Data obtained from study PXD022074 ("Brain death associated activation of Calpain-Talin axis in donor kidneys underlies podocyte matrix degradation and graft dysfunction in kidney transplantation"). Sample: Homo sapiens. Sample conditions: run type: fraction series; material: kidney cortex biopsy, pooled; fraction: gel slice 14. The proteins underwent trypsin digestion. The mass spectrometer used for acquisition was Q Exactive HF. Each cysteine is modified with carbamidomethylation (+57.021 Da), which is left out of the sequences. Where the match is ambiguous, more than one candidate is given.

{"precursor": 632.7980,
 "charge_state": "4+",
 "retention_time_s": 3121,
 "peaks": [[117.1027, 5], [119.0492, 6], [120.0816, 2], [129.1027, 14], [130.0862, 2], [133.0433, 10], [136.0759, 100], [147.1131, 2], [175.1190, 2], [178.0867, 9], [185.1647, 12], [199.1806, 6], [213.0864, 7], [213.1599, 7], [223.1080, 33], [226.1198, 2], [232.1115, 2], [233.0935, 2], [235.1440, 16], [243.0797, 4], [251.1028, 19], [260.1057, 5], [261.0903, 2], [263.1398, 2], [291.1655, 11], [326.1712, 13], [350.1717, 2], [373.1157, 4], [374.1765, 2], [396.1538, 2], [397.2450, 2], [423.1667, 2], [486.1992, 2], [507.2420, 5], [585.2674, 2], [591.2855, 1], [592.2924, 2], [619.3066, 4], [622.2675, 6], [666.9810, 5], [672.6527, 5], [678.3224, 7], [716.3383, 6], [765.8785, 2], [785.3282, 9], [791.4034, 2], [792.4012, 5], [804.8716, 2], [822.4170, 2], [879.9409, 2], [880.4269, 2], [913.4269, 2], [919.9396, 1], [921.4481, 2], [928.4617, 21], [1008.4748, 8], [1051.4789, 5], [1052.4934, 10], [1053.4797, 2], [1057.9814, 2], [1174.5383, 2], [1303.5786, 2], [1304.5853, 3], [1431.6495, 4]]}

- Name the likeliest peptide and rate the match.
  YSYVCPDLVKEFNKYDTDGSK
Assignment confidence: secure

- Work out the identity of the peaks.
  120.0816 → imm(F)
129.1027 → y1-H2O
130.0862 → y1-NH3
133.0433 → imm(C(cam))
136.0759 → imm(Y)
147.1131 → y1
185.1647 → internal LV-CO
213.0864 → internal PD
213.1599 → internal LV
223.1080 → a2
232.1115 → internal VC-CO
233.0935 → b2-H2O
235.1440 → internal YV-CO
251.1028 → b2
260.1057 → internal VC
263.1398 → internal YV
291.1655 → y3
326.1712 → internal PDL
350.1717 → internal SYV
373.1157 → internal CPD
396.1538 → b3-H2O
423.1667 → internal YVC
486.1992 → internal CPDL
507.2420 → y5
619.3066 → y16+++
622.2675 → y6
672.6527 → y17+++
716.3383 → y12++
765.8785 → y13++
785.3282 → y7
822.4170 → y14++
879.9409 → y15++
913.4269 → y8
919.9396 → y16-NH3++
928.4617 → y16++
1008.4748 → y17++
1053.4797 → b17-NH3++
1174.5383 → y10
1303.5786 → y11
1304.5853 → y11 isotope